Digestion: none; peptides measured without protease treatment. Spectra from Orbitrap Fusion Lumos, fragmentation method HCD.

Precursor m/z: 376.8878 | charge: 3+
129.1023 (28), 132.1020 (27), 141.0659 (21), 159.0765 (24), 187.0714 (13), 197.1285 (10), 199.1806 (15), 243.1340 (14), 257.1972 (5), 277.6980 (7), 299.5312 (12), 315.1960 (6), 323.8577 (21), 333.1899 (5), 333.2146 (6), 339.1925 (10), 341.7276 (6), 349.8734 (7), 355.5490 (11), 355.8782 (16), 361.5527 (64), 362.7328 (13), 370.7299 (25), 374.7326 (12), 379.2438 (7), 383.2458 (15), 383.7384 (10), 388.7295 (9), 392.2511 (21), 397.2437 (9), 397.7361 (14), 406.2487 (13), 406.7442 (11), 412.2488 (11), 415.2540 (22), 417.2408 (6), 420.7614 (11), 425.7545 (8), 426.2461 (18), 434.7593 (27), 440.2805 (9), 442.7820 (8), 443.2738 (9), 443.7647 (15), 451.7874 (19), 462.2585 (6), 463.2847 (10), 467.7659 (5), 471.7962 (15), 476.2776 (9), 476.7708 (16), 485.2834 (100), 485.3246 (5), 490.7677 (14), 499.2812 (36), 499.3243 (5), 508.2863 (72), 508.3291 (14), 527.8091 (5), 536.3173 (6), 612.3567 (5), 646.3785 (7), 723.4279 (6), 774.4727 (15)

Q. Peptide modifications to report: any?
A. No.

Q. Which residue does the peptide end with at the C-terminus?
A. Leucine or isoleucine, written L/I.

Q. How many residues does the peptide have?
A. Number of residues: 9.

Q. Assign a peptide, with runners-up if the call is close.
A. GELRRKQEL
Assignment confidence: firm
Not ruled out: none close

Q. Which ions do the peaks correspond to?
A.
- 132.1020: y1+
- 159.0765: a2+
- 187.0714: b2+
- 243.1340: y2-H2O+
- 370.7299: b6++
- 406.2487: y6-H2O++
- 406.7442: y6-NH3++
- 415.2540: y6++
- 425.7545: b7-H2O++
- 426.2461: b7-NH3++
- 434.7593: b7++
- 463.2847: y7-NH3++
- 471.7962: y7++
- 490.7677: b8-NH3++
- 499.2812: b8++
- 527.8091: y8-NH3++
- 536.3173: y8++
- 612.3567: b5+
- 723.4279: b6-NH3+

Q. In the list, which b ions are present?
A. b2, b5, b6, b7 and b8.

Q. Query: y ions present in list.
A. y1, y6, y7 and y8.

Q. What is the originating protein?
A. E3 ubiquitin-protein ligase TRIM21 (TRIM21, P19474), residues 144 to 152.